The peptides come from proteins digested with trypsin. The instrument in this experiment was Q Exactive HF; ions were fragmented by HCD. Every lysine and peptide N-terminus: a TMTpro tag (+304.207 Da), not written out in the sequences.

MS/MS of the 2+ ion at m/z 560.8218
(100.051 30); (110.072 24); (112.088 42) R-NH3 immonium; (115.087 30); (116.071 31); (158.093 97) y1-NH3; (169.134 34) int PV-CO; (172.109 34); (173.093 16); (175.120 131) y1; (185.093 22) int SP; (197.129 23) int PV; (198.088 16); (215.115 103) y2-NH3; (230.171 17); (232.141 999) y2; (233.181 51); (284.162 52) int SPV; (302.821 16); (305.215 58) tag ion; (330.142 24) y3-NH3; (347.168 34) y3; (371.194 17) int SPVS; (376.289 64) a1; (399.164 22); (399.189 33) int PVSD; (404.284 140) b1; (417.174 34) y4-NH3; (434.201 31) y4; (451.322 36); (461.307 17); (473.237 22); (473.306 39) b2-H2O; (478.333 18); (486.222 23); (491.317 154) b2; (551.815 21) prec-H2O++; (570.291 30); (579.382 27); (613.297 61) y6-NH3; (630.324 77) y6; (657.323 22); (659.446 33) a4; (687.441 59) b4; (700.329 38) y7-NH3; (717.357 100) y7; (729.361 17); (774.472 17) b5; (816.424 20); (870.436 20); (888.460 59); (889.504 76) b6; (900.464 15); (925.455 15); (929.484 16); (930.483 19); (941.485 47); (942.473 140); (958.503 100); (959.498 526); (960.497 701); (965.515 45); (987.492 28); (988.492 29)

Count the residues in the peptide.
8 amino acid residues.

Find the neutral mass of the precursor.
(m/z − 1.00728) × 2 = 1119.629 Da.

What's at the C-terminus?
That is arginine (R).

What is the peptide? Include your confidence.
VSPVSDGR
Posterior probability: 0.99

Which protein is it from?
Papilin (Papln, Q9EPX2), residues 566 to 573.

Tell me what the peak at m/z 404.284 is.
Ion b1 is the peak at m/z 404.284: the first residue (V), charge 1+.